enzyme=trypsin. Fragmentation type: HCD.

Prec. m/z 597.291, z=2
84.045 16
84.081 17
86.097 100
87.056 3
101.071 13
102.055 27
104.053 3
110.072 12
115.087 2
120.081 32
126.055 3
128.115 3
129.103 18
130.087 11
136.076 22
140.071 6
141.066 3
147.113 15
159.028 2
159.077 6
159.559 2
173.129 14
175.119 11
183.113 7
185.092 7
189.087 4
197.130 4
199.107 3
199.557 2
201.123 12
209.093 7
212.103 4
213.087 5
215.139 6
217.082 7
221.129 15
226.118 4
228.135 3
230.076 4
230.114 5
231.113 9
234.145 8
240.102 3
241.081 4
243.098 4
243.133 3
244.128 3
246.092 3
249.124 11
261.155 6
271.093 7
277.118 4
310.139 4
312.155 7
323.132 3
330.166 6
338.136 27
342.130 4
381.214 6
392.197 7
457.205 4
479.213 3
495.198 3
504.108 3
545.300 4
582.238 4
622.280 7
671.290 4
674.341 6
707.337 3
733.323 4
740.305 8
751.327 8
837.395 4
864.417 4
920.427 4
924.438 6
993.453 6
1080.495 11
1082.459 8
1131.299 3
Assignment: ISELETEMNK [99%]
Formula: C49H84N12O20S
Theoretical neutral mass: 1192.5646 Da
Cleavages seen: 8 of 9
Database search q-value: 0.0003
Neutral mass: 1192.567 Da
Order not fixed by the main ion series: T6-E7
Peak identities: 147.113 is y1 | 261.155 is y2 | 392.197 is y3 | 622.280 is y5 | 751.327 is y6 | 864.417 is y7 | 993.453 is y8 | 1080.495 is y9 | 201.123 is b2 | 330.166 is b3 | 129.103 is y1-H2O | 130.087 is y1-NH3 | 244.128 is y2-NH3 | 733.323 is y6-H2O | 183.113 is b2-H2O | 312.155 is b3-H2O | 173.129 is a2 | 84.045 is immonium E-H2O | 84.081 is immonium K-NH3 | 86.097 is immonium L/I | 87.056 is immonium N | 102.055 is immonium E | 104.053 is immonium M